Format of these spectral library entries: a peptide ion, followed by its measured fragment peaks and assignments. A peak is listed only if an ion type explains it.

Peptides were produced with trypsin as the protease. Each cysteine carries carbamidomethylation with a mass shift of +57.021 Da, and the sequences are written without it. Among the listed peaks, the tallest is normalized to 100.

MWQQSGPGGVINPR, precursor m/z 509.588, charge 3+
(127.087 10%) (int GP-CO)
(155.082 10%) (int GP)
(158.092 5%) (y1-NH3)
(159.091 17%) (imm W)
(175.119 18%) (y1)
(212.104 11%) (int NP)
(228.135 6%) (int IN)
(255.145 16%) (y2-NH3)
(257.124 7%) (int QQ)
(272.172 27%) (y2)
(290.133 21%) (a2)
(311.170 5%) (int PGGV)
(315.145 12%) (int WQ)
(318.128 15%) (b2)
(369.189 14%) (y3-NH3)
(386.215 36%) (y3)
(405.236 21%) (y8 2+)
(446.188 10%) (b3)
(499.299 100%) (y4)
(598.367 21%) (y5)
(655.389 35%) (y6)
(700.283 6%) (b6-H2O)
(712.410 81%) (y7)
(718.301 11%) (b6)
(809.465 25%) (y8)
(866.482 5%) (y9)
(929.388 5%) (b9)
(953.509 6%) (y10)
Reliability: firm, 99%

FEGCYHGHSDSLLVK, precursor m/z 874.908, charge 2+
(129.103 36%) (y1-H2O)
(130.086 21%) (y1-NH3)
(147.113 43%) (y1)
(246.181 100%) (y2)
(359.263 34%) (y3)
(559.384 33%) (y5)
(595.719 25%) (b10 2+)
(630.226 25%) (b11-H2O 2+)
(639.243 25%) (b11 2+)
(686.775 88%) (b12-H2O 2+)
(695.779 28%) (b12 2+)
(736.849 31%) (y13 2+)
(898.503 26%) (y8)
(955.526 74%) (y9)
(1092.570 31%) (y10)
(1503.644 37%) (b13)
Reliability: firm, 99%